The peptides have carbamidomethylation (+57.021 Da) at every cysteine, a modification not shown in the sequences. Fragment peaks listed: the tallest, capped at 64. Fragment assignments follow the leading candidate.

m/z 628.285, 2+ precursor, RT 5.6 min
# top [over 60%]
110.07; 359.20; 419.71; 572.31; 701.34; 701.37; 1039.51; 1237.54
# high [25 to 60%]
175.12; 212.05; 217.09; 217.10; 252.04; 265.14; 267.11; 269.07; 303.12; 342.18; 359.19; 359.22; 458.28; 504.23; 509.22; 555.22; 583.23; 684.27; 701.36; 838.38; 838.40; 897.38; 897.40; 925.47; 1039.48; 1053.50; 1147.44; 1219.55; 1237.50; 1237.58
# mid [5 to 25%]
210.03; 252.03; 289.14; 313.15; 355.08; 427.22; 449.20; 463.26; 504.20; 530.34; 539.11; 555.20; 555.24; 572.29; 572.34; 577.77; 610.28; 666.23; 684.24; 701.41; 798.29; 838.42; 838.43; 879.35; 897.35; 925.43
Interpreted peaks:
175.12  y1
217.09  b2
342.18  y3-NH3
359.20  y3
419.71  y7^2
555.22  b5
572.31  y5
577.77  y10^2
684.27  b6
701.36  y6
798.29  b7
838.42  y7
879.35  b8-H2O
897.38  b8
925.43  y8
1039.48  y9
Interpretation: TDNSHENVPSR (confidence 0.99)
Chemical formula: C49H78N18O21 | Calculated mass: 1254.5589 Da | Intensity explained: 31% | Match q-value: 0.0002 | Order taken from the database: P9-S10

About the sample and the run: organism=Streptomyces globisporus. Mycelium sonicated in ammonium bicarbonate, TCA/acetone precipitation, DTT reduction, iodoacetamide alkylation, trypsin/LysC digestion; microflow C18 LC (90 min gradient) on a TripleTOF 5600, positive ESI, data-dependent acquisition. Sample details: material: mycelium; setting: rhizosphere isolate of wild medicinal plants; medium: ISP-4 broth; time: 3 days growth; extract: intracellular proteins, tryptic digest. Digestion protease: trypsin. Mass spectrometer: TripleTOF 5600.